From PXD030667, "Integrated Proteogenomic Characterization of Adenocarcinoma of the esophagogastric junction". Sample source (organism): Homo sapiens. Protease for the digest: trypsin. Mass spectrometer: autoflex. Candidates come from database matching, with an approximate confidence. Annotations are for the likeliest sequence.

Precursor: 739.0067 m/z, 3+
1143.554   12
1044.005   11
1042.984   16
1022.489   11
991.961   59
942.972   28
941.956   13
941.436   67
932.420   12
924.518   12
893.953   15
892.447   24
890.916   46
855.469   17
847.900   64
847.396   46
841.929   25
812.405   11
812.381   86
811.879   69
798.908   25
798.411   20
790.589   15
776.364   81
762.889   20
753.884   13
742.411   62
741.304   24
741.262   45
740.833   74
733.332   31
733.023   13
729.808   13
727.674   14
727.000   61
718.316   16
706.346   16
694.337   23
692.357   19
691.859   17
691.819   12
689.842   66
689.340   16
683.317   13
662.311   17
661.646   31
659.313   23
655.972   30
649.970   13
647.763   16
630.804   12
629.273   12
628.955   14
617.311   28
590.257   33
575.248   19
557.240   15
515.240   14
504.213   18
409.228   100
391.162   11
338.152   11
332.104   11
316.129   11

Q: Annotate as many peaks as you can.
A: 409.23 -> y3, 812.38 -> y14++ 13C, 776.36 -> y13++, 740.83 -> y12++, 811.88 -> y14++, 941.44 -> y17++, 847.90 -> y15++ 13C, 742.41 -> y6, 991.96 -> y18++, 847.40 -> y15++, 890.92 -> y16++, 661.65 -> y18+++, 733.33 -> p-NH3+++, 942.97 -> y18-H3PO4++, 798.91 -> y15-H3PO4++ 13C, 841.93 -> y16-H3PO4++, 892.45 -> y17-H3PO4++, 659.31 -> y11++, 762.89 -> y14-H3PO4++, 798.41 -> y15-H3PO4++, 692.36 -> y12-H3PO4++ 13C, 575.25 -> b6-H2O, 504.21 -> b5-H2O, 691.86 -> y12-H3PO4++, 706.35 -> p-H3PO4+++, 932.42 -> y17-H2O++, 924.52 -> y8-H3PO4, 630.80 -> y10++, 316.13 -> b3-H2O, 1022.49 -> y8

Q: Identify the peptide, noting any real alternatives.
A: MTTTSAAAYGTHLS[+79.9663]PHVPHR
Confidence: 98%
Other candidates: none